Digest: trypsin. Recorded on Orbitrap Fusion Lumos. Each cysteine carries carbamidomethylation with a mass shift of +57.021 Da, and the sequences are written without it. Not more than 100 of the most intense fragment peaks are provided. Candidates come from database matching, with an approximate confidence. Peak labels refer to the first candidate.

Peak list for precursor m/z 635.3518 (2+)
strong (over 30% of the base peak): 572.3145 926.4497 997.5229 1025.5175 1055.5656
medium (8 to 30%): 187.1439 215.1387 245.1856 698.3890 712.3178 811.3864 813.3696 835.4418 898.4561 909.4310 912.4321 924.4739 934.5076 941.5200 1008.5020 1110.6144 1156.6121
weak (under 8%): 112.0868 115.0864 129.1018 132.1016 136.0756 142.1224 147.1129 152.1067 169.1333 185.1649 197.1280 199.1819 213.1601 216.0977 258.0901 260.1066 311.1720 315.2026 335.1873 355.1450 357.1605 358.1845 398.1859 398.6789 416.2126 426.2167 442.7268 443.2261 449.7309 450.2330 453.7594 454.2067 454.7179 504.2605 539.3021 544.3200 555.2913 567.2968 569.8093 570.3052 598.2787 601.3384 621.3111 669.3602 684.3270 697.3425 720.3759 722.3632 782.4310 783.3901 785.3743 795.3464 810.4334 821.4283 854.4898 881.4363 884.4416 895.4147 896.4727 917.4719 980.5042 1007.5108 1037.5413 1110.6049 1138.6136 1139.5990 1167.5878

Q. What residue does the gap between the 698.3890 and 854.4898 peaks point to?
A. A difference of 156.1008 is observed; it matches arginine (R), residue mass 156.1011.

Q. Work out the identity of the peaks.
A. y_1 132.1016 | y_2 245.1856 | y_5 601.3384 | y_6 698.3890 | y_7 854.4898 | y_8 941.5200 | y_9 1055.5656 | y_10 1156.6121 | b_2 215.1387 | b_4 416.2126 | b_5 572.3145 | b_6 669.3602 | b_6++ 335.1873 | b_8 926.4497 | b_9 1025.5175 | b_10++ 569.8093 | b_2-H2O 197.1280 | b_3-H2O 311.1720 | b_5-NH3 555.2913 | b_8-NH3 909.4310 | b_9-H2O 1007.5108 | b_9-H2O++ 504.2605 | a_2 187.1439 | a_5 544.3200 | a_8 898.4561 | a_9 997.5229 | internal VI-CO 185.1649 | internal VI 213.1601 | internal TN 216.0977 | internal PC 258.0901 | internal CV 260.1066 | internal PPC 355.1450 | internal PCV 357.1605 | internal NSR 358.1845 | internal PPCVI 567.2968 | imm. R-NH3 112.0868

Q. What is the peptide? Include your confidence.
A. ITNSRPPCVIL
Match probability: 99%
Close rivals: none

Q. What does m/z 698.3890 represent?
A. That's y_6 at m/z 698.3890, in other words the last 6 residues (PPCVIL), charge 1+.

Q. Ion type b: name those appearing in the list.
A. b2, b4, b5, b6, b8, b9 and b10.